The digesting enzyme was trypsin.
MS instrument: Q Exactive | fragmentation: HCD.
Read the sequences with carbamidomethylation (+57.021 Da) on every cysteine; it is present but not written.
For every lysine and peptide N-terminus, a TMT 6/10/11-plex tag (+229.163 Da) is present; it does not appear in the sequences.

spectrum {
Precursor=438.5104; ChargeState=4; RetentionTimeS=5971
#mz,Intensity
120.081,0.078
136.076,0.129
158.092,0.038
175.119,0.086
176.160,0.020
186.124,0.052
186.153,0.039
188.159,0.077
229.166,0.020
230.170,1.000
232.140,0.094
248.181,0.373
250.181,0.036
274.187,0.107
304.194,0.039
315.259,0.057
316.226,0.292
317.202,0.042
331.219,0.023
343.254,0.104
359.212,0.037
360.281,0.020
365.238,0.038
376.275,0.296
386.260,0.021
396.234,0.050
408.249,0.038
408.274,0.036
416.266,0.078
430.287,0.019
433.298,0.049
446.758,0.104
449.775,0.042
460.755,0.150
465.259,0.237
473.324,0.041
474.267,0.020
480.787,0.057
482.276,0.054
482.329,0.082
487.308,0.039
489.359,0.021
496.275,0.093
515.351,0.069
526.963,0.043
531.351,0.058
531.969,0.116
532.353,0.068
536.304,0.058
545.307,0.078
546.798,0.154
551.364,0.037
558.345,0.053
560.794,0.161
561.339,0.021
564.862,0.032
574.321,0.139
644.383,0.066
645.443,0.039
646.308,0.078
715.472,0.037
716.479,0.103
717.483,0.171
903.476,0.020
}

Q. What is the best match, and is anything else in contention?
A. {"LRYEEAEVRK": "99%"}

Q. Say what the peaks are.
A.
m/z 376.275: y1
m/z 316.226: y3++
m/z 416.266: y5++
m/z 480.787: y6++
m/z 545.307: y7++
m/z 343.254: b1
m/z 250.181: b2++
m/z 396.234: b4++
m/z 460.755: b5++
m/z 496.275: b6++
m/z 560.794: b7++
m/z 515.351: y2-NH3
m/z 536.304: y7-H2O++
m/z 482.329: b2-NH3
m/z 903.476: b5-NH3
m/z 315.259: a1
m/z 136.076: imm Y
m/z 230.170: whole tag